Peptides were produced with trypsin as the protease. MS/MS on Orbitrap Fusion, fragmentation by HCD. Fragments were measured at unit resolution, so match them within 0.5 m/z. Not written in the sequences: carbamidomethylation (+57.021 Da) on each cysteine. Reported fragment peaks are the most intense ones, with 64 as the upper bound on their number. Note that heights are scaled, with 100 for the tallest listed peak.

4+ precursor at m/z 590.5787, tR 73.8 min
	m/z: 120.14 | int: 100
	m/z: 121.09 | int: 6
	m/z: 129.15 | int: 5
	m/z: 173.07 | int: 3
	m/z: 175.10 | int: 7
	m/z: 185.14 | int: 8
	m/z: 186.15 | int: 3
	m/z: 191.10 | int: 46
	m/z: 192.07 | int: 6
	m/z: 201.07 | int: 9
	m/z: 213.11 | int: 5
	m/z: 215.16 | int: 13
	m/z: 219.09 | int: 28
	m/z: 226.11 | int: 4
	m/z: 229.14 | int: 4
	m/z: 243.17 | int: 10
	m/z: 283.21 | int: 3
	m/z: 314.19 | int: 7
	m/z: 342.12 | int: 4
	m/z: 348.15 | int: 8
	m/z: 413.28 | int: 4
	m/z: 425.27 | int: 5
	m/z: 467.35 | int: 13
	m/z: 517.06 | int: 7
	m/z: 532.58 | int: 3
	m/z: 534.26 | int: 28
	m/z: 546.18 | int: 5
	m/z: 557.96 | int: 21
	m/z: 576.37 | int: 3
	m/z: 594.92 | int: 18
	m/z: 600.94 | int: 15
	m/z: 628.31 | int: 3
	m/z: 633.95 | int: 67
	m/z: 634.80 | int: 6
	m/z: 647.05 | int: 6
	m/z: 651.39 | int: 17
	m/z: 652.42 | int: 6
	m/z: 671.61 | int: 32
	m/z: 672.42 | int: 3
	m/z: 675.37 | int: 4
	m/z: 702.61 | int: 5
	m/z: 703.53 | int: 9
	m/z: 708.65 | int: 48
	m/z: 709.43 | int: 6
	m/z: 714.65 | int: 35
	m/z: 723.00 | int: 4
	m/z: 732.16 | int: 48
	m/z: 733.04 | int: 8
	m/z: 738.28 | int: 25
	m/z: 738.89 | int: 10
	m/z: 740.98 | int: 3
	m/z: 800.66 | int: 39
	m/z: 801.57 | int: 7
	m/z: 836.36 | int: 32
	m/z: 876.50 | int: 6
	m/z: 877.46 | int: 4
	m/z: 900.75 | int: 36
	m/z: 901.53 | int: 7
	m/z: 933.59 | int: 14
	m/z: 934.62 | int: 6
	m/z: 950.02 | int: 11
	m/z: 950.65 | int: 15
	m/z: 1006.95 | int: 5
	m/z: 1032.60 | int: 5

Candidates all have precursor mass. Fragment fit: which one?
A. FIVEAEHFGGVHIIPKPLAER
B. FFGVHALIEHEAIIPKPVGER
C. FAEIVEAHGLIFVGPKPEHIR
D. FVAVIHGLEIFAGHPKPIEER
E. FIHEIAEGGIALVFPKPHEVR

C, which is FAEIVEAHGLIFVGPKPEHIR. b and y ions matched in the spectrum: 9 for A, 9 for B, 27 for C, 3 for D and 7 for E.

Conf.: 0.85
Lower-ranked matches: FAEIVEAHGIIFVGPKPEHIR (prob. 0.15)
Annotation (best match):
120.14 immonium F
175.10 y(1)
191.10 a(2)
201.07 b(2)-H2O
213.11 y(3)++
219.09 b(2)
348.15 b(3)
425.27 y(3)
467.35 y(8)++
534.26 b(10)++ or y(14)+++
557.96 y(15)+++
600.94 y(16)+++
633.95 y(17)+++
647.05 y(11)++
651.39 y(5)
652.42 y(5) 13C
671.61 y(18)+++
703.53 y(12)++
732.16 y(13)++
738.28 y(20)+++
800.66 y(14)++
836.36 y(15)++
876.50 y(7)
877.46 y(7) 13C
900.75 y(16)++
933.59 y(8)
934.62 y(8) 13C
950.02 y(17)++
1032.60 y(9)